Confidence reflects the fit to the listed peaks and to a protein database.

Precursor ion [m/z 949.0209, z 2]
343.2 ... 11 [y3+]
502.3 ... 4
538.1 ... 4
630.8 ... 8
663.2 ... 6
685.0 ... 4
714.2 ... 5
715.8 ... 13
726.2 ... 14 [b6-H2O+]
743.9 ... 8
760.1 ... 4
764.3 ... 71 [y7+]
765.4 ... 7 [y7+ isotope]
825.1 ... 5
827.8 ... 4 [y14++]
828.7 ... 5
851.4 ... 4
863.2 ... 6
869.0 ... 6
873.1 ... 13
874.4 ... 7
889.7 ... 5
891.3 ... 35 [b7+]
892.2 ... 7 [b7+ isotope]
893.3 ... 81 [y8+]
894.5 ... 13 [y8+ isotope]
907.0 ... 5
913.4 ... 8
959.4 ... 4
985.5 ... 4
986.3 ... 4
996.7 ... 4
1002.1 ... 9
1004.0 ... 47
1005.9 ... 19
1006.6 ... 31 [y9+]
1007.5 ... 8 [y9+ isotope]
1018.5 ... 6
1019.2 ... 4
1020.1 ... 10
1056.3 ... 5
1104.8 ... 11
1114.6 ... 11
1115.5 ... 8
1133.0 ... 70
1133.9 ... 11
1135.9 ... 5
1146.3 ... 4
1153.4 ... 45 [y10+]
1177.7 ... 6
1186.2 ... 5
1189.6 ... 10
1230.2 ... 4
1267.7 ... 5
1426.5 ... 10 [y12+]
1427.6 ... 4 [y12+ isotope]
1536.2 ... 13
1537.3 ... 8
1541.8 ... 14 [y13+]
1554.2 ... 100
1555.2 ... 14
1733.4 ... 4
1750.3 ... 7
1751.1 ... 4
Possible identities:
1. ELIDC(cam)LFLEPNPIPVK, probability 0.90
Monoisotopic mass: 1896.0067 Da | Mass error: +10.8 ppm | Explained intensity: 40% | Bond coverage: 8 of 15 | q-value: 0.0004 | From protein: 4-hydroxy-tetrahydrodipicolinate synthase (dapA, A0A2T5IHH5) | Residues: 242-257 | Species: Trichococcus patagoniensis | Stretches of unproven order: E1-L2, C5-L6, P10-I13, P14-K16

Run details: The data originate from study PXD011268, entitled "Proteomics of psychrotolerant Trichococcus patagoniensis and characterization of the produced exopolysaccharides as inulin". The sample was obtained from Trichococcus patagoniensis. Sample conditions: strain: DSM 18806T; material: cells; treatment: growth at 30 °C; extract: French press lysate, in-gel tryptic digest; fraction: gel slice c. Enzyme used for proteolysis: trypsin. Recorded with CID fragmentation (instrument: LTQ Orbitrap). Fragment m/z values are accurate only to about 0.5.